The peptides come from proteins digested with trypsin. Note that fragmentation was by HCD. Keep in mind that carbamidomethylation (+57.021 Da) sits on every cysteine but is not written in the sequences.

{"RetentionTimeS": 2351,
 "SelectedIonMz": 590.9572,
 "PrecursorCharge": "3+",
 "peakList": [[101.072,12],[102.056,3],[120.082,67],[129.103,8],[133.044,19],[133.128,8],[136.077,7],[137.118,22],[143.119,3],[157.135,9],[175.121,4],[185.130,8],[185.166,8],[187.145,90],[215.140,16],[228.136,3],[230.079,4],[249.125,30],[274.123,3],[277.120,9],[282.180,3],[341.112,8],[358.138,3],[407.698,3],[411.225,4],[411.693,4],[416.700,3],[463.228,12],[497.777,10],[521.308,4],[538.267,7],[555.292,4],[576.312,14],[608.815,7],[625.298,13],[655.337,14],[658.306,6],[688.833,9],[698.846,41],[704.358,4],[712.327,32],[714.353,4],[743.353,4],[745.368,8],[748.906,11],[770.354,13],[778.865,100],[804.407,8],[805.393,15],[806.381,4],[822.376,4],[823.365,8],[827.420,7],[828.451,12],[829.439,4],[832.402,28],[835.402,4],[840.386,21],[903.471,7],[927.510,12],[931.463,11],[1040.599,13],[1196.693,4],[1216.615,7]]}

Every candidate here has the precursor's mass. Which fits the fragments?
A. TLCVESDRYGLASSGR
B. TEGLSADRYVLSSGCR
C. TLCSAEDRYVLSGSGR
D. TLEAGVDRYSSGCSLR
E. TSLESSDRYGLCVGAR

C
Matching the b and y ions to the spectrum gives 6 for A, 2 for B, 10 for C, 4 for D and 2 for E.

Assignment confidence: firm, 99%
Interpreted peaks: 102.06 [imm(E)], 133.04 [imm(C(cam))], 136.08 [imm(Y)], 175.12 [y1], 187.15 [a2], 215.14 [b2], 463.23 [y5], 497.78 [y9^2+], 555.29 [y10^2+], 576.31 [y6], 655.34 [y12^2+], 698.85 [y13^2+], 778.87 [y14^2+], 835.40 [y15^2+]